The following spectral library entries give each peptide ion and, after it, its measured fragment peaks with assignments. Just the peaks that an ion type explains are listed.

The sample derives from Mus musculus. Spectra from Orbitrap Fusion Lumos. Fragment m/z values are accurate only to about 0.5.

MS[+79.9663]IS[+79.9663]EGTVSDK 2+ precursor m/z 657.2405
129.13 ... 0.79 <y1-H2O+>
147.09 ... 1.00 <y1+>
201.15 ... 0.77 <b2-H3PO4+>
244.15 ... 0.55 <y2-H2O+>
262.14 ... 0.43 <y2+>
299.14 ... 0.38 <b2+>
349.20 ... 0.44 <y3+>
549.27 ... 0.46 <y5+>
606.38 ... 0.44 <y6+>
804.48 ... 0.42 <y8-H3PO4+>
Posterior probability: 0.99

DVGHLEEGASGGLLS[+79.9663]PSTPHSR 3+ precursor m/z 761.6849
175.14 ... 0.45 <y1+>
187.12 ... 0.32 <a2+>
262.20 ... 0.26 <y2+>
272.18 ... 0.31 <b3+>
381.16 ... 0.30 <y3-H2O+ or a4+>
399.23 ... 0.23 <y3+>
409.24 ... 0.44 <b4+>
426.00 ... 0.46 <y8-H3PO4++>
479.27 ... 0.24 <y4-NH3+>
482.49 ... 0.46 <y9-H3PO4++>
496.32 ... 1.00 <y4+>
497.32 ... 0.37 <y4+ 13C>
522.30 ... 0.45 <b5+>
597.34 ... 0.26 <y5+>
616.32 ... 0.28 <y11++>
651.43 ... 0.33 <b6+>
684.41 ... 0.47 <y6+>
685.40 ... 0.27 <y6+ 13C>
729.45 ... 0.31 <prec-H3PO4+++>
780.39 ... 0.27 <b7+>
781.47 ... 0.81 <y7+>
782.42 ... 0.44 <y7+ 13C>
837.46 ... 0.26 <b8+>
850.56 ... 0.48 <y8-H3PO4+>
908.42 ... 0.35 <b9+>
909.44 ... 0.20 <b9+ 13C>
963.53 ... 0.73 <y9-H3PO4+>
964.56 ... 0.45 <y9-H3PO4+ 13C>
1109.56 ... 0.60 <b12+>
1110.58 ... 0.35 <b12+ 13C>
Posterior probability: 0.98

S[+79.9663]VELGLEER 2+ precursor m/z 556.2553
158.07 ... 0.14 <y1-NH3+>
169.15 ... 0.43 <b2-H3PO4+>
175.11 ... 0.42 <y1+>
239.14 ... 0.28 <a2+>
267.13 ... 0.14 <b2+>
298.20 ... 0.77 <b3-H3PO4+>
304.20 ... 0.40 <y2+>
433.26 ... 0.29 <y3+>
468.28 ... 0.15 <b5-H3PO4+>
507.42 ... 0.14 <prec-H3PO4++>
546.35 ... 0.18 <y4+>
603.34 ... 1.00 <y5+>
604.32 ... 0.39 <y5+ 13C>
716.41 ... 0.93 <y6+>
717.48 ... 0.43 <y6+ 13C>
827.46 ... 0.27 <y7-H2O+>
845.46 ... 0.51 <y7+>
846.47 ... 0.27 <y7+ 13C>
Posterior probability: 0.99